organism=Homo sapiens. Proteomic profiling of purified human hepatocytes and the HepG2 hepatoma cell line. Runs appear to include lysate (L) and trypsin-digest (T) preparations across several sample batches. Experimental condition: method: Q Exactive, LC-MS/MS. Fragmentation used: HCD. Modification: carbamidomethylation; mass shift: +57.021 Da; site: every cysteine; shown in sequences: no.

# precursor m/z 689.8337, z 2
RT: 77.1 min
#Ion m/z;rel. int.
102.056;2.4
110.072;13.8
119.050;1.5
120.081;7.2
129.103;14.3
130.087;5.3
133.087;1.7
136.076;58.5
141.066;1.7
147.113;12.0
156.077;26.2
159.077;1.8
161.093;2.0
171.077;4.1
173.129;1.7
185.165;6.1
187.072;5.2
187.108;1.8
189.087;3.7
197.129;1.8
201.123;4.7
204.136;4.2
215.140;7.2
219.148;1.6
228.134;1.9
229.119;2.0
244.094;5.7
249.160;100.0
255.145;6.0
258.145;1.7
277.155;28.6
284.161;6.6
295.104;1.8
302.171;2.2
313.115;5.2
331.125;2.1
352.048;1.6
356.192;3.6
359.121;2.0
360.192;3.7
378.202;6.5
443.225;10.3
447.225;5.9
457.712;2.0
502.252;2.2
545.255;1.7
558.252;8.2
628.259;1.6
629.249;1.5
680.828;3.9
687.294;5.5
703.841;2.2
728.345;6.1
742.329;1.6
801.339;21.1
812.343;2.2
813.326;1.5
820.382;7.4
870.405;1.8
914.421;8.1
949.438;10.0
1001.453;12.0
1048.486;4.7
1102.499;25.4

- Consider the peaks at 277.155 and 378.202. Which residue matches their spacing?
  The gap is 101.047, which matches threonine (T), residue mass 101.048.

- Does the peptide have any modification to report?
  Negative.

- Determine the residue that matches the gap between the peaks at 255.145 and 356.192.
  Delta = 101.047; match: threonine (T) (residue mass 101.048).

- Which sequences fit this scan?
  1. YITSLNEDSTVH (confidence 99%)

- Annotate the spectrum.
  - 102.056: immonium E
- 110.072: immonium H
- 136.076: immonium Y
- 156.077: y1
- 161.093: internal-TS-CO
- 171.077: internal-TS-H2O
- 173.129: internal-SL-CO
- 189.087: internal-TS
- 197.129: internal-IT-H2O
- 201.123: internal-SL
- 215.140: internal-IT
- 228.134: internal-LN
- 244.094: internal-NE
- 249.160: a2
- 255.145: y2
- 277.155: b2
- 284.161: internal-ITS-H2O
- 302.171: internal-ITS
- 356.192: y3
- 359.121: internal-NED
- 360.192: b3-H2O
- 378.202: b3
- 443.225: y4
- 447.225: b4-H2O
- 457.712: y8²⁺
- 558.252: y5
- 680.828: precursor-H2O²⁺
- 687.294: y6
- 801.339: y7
- 914.421: y8
- 1001.453: y9
- 1102.499: y10

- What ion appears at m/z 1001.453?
  The identity of the m/z 1001.453 peak is y9: the last 9 residues (SLNEDSTVH), charge 1+.

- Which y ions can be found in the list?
  y1, y2, y3, y4, y5, y6, y7, y8, y9 and y10.